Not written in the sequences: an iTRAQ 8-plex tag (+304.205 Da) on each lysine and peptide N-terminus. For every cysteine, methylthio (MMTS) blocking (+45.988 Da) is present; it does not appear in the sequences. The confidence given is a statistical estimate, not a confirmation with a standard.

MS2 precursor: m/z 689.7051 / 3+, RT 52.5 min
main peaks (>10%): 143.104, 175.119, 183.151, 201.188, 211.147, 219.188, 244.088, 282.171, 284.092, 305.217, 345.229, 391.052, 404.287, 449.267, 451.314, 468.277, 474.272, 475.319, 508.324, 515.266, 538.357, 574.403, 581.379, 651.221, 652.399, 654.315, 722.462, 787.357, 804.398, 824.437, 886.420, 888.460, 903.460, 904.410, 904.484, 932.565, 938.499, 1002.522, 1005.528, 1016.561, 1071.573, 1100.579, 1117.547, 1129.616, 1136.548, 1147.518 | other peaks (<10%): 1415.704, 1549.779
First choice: YINENLIVNTDELGR
Reliability: secure
Not ruled out: none close
Theoretical neutral mass: 2066.0951 Da
Error: -0.8 ppm
Cleavages seen: 9 of 14
Source protein: T-complex protein 1 subunit alpha (TCP1, P17987)
Protein's organism: Homo sapiens
Observed mass: 2066.093 Da
Ions assigned:
  175.119 y1
  345.229 y3
  474.272 y4
  804.398 y7
  903.460 y8
  1016.561 y9
  1129.616 y10
  468.277 b1
  824.437 b4
  938.499 b5
  787.357 y7-NH3
  886.420 y8-NH3
  305.217 whole tag

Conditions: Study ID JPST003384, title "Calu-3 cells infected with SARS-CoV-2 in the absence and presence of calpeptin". Organism(s): Homo sapiens. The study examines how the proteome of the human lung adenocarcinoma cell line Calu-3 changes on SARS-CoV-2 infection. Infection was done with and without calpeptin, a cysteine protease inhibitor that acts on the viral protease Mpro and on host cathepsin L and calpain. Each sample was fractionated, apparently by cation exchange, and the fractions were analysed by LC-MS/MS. Recorded for this sample: strain: Calu-3; material: cells. Peptides were produced with trypsin as the protease. Data were collected on TripleTOF 5600.